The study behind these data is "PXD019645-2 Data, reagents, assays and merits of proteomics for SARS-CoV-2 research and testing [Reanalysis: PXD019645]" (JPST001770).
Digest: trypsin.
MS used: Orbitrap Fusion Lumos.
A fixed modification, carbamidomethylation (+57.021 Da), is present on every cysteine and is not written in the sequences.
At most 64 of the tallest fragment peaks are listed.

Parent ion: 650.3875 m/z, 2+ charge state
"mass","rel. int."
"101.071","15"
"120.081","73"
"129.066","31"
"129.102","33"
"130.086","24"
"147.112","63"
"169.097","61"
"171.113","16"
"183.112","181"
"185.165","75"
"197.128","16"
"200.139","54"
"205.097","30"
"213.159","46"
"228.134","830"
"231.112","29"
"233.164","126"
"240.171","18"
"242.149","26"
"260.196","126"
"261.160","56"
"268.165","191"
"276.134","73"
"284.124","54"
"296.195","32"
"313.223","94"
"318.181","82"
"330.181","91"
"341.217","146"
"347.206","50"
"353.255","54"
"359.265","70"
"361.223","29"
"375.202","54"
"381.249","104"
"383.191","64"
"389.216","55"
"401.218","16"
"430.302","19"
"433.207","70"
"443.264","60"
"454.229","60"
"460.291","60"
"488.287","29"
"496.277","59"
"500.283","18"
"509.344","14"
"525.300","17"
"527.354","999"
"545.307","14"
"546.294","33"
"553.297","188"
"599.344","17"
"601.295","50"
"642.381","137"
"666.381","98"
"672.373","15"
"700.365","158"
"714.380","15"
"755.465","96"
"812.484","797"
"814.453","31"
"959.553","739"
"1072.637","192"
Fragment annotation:
| m/z | ion |
|---|---|
| 101.071 | a2 |
| 120.081 | immonium F |
| 129.066 | b2 |
| 129.102 | y1-H2O |
| 130.086 | y1-NH3 |
| 147.112 | y1 |
| 169.097 | internal PA |
| 171.113 | internal AV |
| 185.165 | internal VL-CO |
| 200.139 | a3 |
| 205.097 | internal FG |
| 213.159 | internal VL |
| 228.134 | b3 |
| 233.164 | internal LF-CO |
| 260.196 | y2 |
| 261.160 | internal LF |
| 268.165 | internal PAV |
| 284.124 | internal DPA |
| 313.223 | a4 |
| 318.181 | internal LFG |
| 341.217 | b4 |
| 359.265 | y3 |
| 381.249 | internal PAVI |
| 383.191 | internal GLDP |
| 430.302 | y4 |
| 433.207 | internal FGLD |
| 460.291 | a5 |
| 488.287 | b5 |
| 527.354 | y5 |
| 545.307 | b6 |
| 642.381 | y6 |
| 755.465 | y7 |
| 812.484 | y8 |
| 959.553 | y9 |
| 1072.637 | y10 |
Assignment: GAVLFGLDPAVIK
Confidence: firm, 99%
Mods: none
Formula: C62H102N14O16
Precursor mass error: +0.5 ppm
Bond coverage: 11 of 12
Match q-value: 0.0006
Neutral mass: 1298.760 Da
Order taken from the database: G1-A2